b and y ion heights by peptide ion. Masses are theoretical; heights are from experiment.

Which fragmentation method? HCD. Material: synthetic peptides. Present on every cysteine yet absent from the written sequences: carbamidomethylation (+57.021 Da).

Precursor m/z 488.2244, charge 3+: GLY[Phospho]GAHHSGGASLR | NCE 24
(171.113, 9) <b2+>,
(175.119, 2) <y1+>,
(392.707, 9) <y8++>,
(408.663, 6) <b7++>,
(414.142, 6) <b3+>,
(452.179, 3) <b8++>,
(461.236, 5) <y9++>,
(480.690, 1) <b9++>,
(496.755, 3) <y10++>,
(503.294, 2) <y5+>,
(525.265, 18) <y11++>,
(560.315, 7) <y6+>,
(646.780, 100) <y12++>,
(679.260, 5) <b6+>,
(784.406, 2) <y8+>

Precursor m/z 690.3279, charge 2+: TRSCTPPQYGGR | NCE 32
(175.119, 31) <y1+>,
(258.156, 16) <b2+>,
(289.162, 6) <y3+>,
(352.163, 5) <b6++>,
(387.698, 15) <y7++>,
(452.225, 6) <y4+>,
(464.719, 7) <b8++>,
(505.219, 5) <b4+>,
(606.266, 45) <b5+>,
(639.804, 11) <y11++>,
(677.337, 17) <y6+>,
(774.389, 100) <y7+>,
(875.437, 17) <y8+>,
(928.431, 32) <b8+>,
(1035.468, 6) <y9+>,
(1091.494, 12) <b9+>,
(1122.500, 54) <y10+>,
(1205.537, 12) <b11+>

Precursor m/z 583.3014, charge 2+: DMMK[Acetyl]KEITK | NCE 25
(147.113, 26) <y1+>,
(247.075, 33) <b2+>,
(248.160, 32) <y2+>,
(361.245, 13) <y3+>,
(378.115, 7) <b3+>,
(394.747, 8) <y6++>,
(460.268, 70) <y7++>,
(490.287, 16) <y4+>,
(510.249, 6) <b8++>,
(525.788, 100) <y8++>,
(548.221, 14) <b4+>,
(618.382, 31) <y5+>,
(676.316, 2) <b5+>,
(788.488, 40) <y6+>,
(805.358, 17) <b6+>,
(918.442, 24) <b7+>,
(919.528, 42) <y7+>,
(1019.490, 16) <b8+>

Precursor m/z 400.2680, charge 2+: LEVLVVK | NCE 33
(147.113, 78) <y1+>,
(243.134, 77) <b2+>,
(246.181, 94) <y2+>,
(342.202, 79) <b3+>,
(345.250, 55) <y3+>,
(455.286, 4) <b4+>,
(458.334, 46) <y4+>,
(557.402, 100) <y5+>,
(686.445, 71) <y6+>

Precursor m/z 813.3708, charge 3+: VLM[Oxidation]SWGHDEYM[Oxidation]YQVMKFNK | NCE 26
(147.113, 14) <y1+>,
(213.160, 65) <b2+>,
(261.156, 8) <y2+>,
(360.195, 11) <b3+>,
(408.224, 24) <y3+>,
(447.227, 8) <b4+>,
(529.279, 8) <y8++>,
(536.319, 8) <y4+>,
(602.796, 11) <y9++>,
(667.360, 32) <y5+>,
(684.328, 8) <y10++>,
(691.281, 30) <b11++>,
(766.428, 27) <y6+>,
(886.376, 11) <b14++>,
(903.403, 84) <y14++>,
(996.443, 43) <y15++>,
(1039.959, 65) <y16++>,
(1113.476, 100) <y17++>

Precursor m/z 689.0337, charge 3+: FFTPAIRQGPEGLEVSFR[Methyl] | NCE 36
(189.135, 9) <y1+>,
(295.144, 20) <b2+>,
(396.192, 4) <b3+>,
(423.235, 6) <y3+>,
(522.303, 12) <y4+>,
(651.346, 12) <y5+>,
(694.868, 5) <y12++>,
(751.410, 12) <y13++>,
(764.430, 2) <y6+>,
(786.928, 19) <y14++>,
(821.452, 10) <y7+>,
(835.455, 100) <y15++>,
(885.979, 31) <y16++>,
(950.494, 6) <y8+>,
(959.513, 6) <y17++>,
(1047.547, 1) <y9+>,
(1104.568, 6) <y10+>,
(1232.627, 4) <y11+>

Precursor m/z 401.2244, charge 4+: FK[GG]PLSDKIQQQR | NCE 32
(175.119, 43) <y1+>,
(303.178, 48) <y2+>,
(310.840, 3) <b7+++>,
(400.741, 5) <y6++>,
(431.236, 95) <y3+>,
(458.254, 7) <y7++>,
(465.756, 4) <b7++>,
(501.770, 7) <y8++>,
(559.295, 100) <y4+>,
(606.838, 9) <y10++>,
(672.379, 44) <y5+>,
(687.382, 4) <b5+>,
(800.474, 3) <y6+>,
(915.501, 3) <y7+>,
(930.504, 3) <b7+>,
(1002.533, 4) <y8+>

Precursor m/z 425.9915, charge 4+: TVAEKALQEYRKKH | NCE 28
(156.077, 22) <y1+>,
(201.123, 10) <b2+>,
(366.219, 6) <y5++>,
(434.254, 10) <y10+++>,
(477.269, 4) <y11+++>,
(494.770, 3) <y7++>,
(500.948, 100) <y12+++>,
(533.970, 15) <y13+++>,
(551.312, 7) <y8++>,
(586.830, 20) <y9++>,
(650.878, 19) <y10++>,
(715.399, 4) <y11++>

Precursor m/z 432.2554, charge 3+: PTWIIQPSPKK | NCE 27
(147.113, 4) <y1+>,
(199.108, 7) <b2+>,
(275.208, 3) <y2+>,
(278.676, 15) <y5++>,
(372.261, 35) <y3+>,
(385.187, 36) <b3+>,
(455.790, 1) <y8++>,
(459.293, 11) <y4+>,
(498.271, 82) <b4+>,
(548.829, 4) <y9++>,
(556.345, 100) <y5+>,
(599.353, 2) <y10++>,
(611.355, 29) <b5+>,
(684.404, 3) <y6+>,
(739.414, 4) <b6+>,
(797.488, 10) <y7+>,
(910.572, 5) <y8+>